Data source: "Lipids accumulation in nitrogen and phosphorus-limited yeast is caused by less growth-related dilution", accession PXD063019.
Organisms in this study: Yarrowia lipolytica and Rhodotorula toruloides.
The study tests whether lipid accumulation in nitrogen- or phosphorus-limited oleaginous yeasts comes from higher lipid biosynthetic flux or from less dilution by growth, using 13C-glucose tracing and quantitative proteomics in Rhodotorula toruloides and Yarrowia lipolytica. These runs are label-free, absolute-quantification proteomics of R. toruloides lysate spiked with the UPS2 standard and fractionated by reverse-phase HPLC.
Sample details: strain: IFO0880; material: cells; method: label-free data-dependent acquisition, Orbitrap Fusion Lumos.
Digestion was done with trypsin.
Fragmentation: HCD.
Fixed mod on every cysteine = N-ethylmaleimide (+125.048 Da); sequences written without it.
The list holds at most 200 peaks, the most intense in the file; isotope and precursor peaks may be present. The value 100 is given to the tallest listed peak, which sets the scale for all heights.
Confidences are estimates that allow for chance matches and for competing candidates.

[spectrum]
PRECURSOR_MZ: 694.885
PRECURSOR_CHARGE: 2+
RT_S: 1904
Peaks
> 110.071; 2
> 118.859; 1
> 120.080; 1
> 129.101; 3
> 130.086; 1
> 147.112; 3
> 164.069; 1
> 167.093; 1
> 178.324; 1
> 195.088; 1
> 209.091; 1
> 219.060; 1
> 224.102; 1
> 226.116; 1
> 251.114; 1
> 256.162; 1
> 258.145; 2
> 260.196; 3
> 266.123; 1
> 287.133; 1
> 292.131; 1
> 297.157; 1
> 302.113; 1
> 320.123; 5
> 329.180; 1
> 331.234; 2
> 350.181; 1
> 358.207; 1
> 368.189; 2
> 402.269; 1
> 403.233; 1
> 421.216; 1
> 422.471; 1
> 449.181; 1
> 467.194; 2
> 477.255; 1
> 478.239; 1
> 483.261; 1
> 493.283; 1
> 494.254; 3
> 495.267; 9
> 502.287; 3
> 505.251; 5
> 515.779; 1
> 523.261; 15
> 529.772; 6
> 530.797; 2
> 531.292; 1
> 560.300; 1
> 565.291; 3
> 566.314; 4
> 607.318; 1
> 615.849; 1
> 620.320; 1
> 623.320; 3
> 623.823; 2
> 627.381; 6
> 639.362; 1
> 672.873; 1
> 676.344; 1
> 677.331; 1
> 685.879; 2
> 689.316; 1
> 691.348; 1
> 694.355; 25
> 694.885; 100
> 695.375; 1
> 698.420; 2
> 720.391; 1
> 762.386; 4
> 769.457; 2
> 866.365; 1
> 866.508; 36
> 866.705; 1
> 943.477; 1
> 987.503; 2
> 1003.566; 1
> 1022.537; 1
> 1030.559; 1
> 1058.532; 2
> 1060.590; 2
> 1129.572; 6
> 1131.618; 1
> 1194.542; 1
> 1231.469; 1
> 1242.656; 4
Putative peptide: TGVAGHPAAPGAAALK (prob. 0.99)
PTMs: none; Calculated monoisotopic mass: 1387.7572 Da; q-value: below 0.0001; Protein: BY PROTMAP: gi|647401328|emb|CDR47500.1| RHTO0S14e04324g1_1 [Rhodosporidium toruloides] (FGENESH: predicted gene_2.675, A0A0K3CAS6); Residues: 324-339; Species: Rhodotorula toruloides; Neutral mass: 1387.755 Da; Peptide ends: one end was not made by the enzyme; Order not shown by the fragments: T1-G2, P10-A12
Fragment matches:
imm H 110.071
y1-H2O 129.101
y1-NH3 130.086
y1 147.112
GH-CO internal 167.093
GH internal 195.088
APG internal 226.116
b3 258.145
y2 260.196
AGH internal 266.123
AAPG internal 297.157
b4 329.180
y3 331.234
b5-H2O 368.189
y4 402.269
b10-H2O++ 421.216
b12++ 494.254
a6 495.267
y11++ 502.287
b6-H2O 505.251
b6 523.261
b13++ 529.772
y12++ 530.797
b14++ 565.291
y13++ 566.314
y14++ 615.849
b7 620.320
y7 627.381
parent-H2O++ 685.879
b8 691.348
parent++ 694.885
y8 698.420
b9 762.386
y9 769.457
y10 866.508
b12 987.503
y11 1003.566
b13 1058.532
y12 1060.590
b14 1129.572
y13 1131.618
b15 1242.656